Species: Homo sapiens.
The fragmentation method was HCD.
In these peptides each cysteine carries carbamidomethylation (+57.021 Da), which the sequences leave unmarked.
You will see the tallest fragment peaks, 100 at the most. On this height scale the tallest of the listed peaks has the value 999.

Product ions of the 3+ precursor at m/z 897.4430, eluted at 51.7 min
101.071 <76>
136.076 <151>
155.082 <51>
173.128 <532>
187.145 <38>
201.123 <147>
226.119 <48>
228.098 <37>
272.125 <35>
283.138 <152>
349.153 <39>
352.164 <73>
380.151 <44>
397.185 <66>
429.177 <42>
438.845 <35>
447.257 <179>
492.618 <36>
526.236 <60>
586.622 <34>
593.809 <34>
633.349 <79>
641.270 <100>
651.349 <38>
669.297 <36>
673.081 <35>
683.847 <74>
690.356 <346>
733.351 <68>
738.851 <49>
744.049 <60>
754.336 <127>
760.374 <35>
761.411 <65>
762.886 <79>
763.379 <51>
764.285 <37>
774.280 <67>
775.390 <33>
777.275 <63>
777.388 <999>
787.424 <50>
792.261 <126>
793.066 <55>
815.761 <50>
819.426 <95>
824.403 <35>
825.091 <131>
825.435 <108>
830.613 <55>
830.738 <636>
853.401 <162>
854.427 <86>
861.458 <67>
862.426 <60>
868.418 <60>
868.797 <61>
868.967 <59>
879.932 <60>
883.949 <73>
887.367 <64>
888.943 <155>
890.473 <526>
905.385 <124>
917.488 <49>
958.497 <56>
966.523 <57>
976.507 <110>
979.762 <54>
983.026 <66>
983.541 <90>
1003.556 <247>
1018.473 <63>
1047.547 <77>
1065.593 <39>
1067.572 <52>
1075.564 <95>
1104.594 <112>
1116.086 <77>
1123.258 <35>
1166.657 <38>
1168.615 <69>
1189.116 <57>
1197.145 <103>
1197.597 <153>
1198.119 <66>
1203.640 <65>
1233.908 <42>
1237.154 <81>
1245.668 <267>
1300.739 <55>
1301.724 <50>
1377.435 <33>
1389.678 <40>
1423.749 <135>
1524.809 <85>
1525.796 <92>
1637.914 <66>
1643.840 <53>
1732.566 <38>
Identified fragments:
ion	m/z
y22+++	830.738
b2 +SL	201.123
y13-NH3++	754.336
a2	173.128
imm. Q	101.071
imm. Y	136.076
Possible peptides: {"SLPGQNEDLVLTGYQVDKNKDDEL": 0.60, "something unlisted": 0.40}